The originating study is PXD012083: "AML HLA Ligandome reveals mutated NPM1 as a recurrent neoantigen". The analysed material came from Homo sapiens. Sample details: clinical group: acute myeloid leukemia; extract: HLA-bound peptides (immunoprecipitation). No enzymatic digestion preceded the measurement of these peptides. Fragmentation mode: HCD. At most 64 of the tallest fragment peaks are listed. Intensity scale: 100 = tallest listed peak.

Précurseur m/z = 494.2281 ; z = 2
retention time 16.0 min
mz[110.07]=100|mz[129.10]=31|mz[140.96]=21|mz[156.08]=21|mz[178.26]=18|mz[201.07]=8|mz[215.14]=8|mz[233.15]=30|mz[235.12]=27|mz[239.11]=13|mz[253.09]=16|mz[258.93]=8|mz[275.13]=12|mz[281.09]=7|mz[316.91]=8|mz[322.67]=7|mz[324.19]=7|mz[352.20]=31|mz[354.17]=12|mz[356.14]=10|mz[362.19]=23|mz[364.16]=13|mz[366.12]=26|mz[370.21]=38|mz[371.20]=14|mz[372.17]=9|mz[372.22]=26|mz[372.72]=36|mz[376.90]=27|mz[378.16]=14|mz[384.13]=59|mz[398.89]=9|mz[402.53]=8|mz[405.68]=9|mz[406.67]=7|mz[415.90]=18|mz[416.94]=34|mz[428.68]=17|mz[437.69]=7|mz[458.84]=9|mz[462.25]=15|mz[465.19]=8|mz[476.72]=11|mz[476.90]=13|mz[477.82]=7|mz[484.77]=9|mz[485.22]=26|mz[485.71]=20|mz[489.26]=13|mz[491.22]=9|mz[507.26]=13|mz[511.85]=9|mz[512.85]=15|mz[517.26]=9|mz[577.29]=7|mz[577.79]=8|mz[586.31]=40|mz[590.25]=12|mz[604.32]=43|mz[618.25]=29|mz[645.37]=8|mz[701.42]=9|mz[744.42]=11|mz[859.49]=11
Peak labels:
- y2, 233.15
- y3, 370.21
- y4, 507.26
- y5, 604.32
- y6²⁺, 371.20
- b3, 384.13
- b5, 618.25
- b6²⁺, 378.16
- b7²⁺, 428.68
- y2-H2O, 215.14
- y3-H2O, 352.20
- y4-H2O, 489.26
- y5-H2O, 586.31
- y6-H2O²⁺, 362.19
- b3-H2O, 366.12
- a3, 356.14
- a5, 590.25
- precursor-H2O²⁺, 485.22
- precursor-NH3²⁺, 485.71
- internal HP, 235.12
- internal HT, 239.11
- internal DH, 253.09
- internal HH, 275.13
- immonium H, 110.07
Leading candidate: MDHPHHTL
How sure: 99%
Molecular formula: C42H62N14O12S; Calculated mass: 986.4392 Da; Error: +2.4 ppm; Intensity explained: 55%; Bonds covered: 6 of 7; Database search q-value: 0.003; Protein match: Serine-protein kinase ATM (ATM, Q13315); Protein positions: 2550-2557; Protein's organism: Homo sapiens